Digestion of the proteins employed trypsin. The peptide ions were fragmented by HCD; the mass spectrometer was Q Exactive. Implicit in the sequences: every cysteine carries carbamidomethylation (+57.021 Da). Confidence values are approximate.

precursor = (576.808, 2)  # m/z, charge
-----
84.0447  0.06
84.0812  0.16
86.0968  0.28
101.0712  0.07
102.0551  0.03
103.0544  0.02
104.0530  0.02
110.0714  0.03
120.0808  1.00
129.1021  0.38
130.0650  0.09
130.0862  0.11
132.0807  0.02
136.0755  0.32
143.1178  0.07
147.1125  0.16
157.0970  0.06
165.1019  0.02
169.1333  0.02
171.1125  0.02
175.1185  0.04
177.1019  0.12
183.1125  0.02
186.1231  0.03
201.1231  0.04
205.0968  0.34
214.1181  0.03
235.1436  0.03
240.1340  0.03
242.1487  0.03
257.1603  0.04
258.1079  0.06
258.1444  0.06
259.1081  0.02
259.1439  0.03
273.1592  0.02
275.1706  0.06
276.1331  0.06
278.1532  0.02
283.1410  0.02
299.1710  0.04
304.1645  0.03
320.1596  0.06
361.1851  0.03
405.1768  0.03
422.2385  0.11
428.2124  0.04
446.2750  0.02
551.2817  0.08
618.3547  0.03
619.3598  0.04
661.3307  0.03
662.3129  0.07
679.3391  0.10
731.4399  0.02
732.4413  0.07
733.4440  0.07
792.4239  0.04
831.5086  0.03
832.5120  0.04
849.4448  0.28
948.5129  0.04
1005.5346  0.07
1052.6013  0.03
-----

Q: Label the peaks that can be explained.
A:
* 147.1125 = y(1)
* 275.1706 = y(2)
* 422.2385 = y(3)
* 551.2817 = y(4)
* 679.3391 = y(5)
* 792.4239 = y(6)
* 849.4448 = y(7)
* 948.5129 = y(8)
* 1005.5346 = y(9)
* 205.0968 = b(2)
* 304.1645 = b(3)
* 361.1851 = b(4)
* 129.1021 = y(1)-H2O
* 130.0862 = y(1)-NH3
* 257.1603 = y(2)-H2O
* 258.1444 = y(2)-NH3
* 661.3307 = y(5)-H2O
* 662.3129 = y(5)-NH3
* 177.1019 = a(2)
* 143.1178 = int GI-CO
* 157.0970 = int GV
* 171.1125 = int GI
* 214.1181 = int GVG
* 242.1487 = int IQ
* 258.1079 = int QE
* 276.1331 = int FQ
* 299.1710 = int GIQ
* 405.1768 = int QEF
* 428.2124 = int GIQE
* 84.0447 = immonium E-H2O
* 84.0812 = immonium K-NH3
* 86.0968 = immonium L/I
* 101.0712 = immonium Q
* 102.0551 = immonium E
* 120.0808 = immonium F

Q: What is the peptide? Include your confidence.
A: FGVGIQEFQK [0.99]

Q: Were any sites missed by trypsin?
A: No, none.